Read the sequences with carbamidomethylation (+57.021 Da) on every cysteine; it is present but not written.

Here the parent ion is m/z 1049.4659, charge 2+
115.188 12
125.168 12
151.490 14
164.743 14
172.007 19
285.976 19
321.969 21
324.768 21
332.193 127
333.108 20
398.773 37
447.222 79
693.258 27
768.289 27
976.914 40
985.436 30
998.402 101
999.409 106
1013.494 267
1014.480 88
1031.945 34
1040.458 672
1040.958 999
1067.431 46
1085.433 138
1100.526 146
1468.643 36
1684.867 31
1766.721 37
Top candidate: EGNNESHMVSPPEKDDGQK
Match confidence: 0.90
PTMs: none; Theoretical neutral mass: 2096.9069 Da; Error: +4.9 ppm; Bonds covered: 5 of 18; Neutral mass: 2096.917 Da; Residues whose order the peaks leave open: E1-H7, M8-V9, P11-D15, G17-K19
Fragment assignments:
  332.193 y_3
  447.222 y_4
  768.289 b_7
  998.402 b_9
  999.409 b_9 isotope
  1013.494 y_9
  1040.458 p-H2O++
  1040.958 p-NH3++
  1067.431 b_10-H2O
  1085.433 b_10
  1100.526 y_10
  1766.721 b_16

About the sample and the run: The sample was taken from Homo sapiens. The sample was digested using trypsin. Fragmentation by HCD.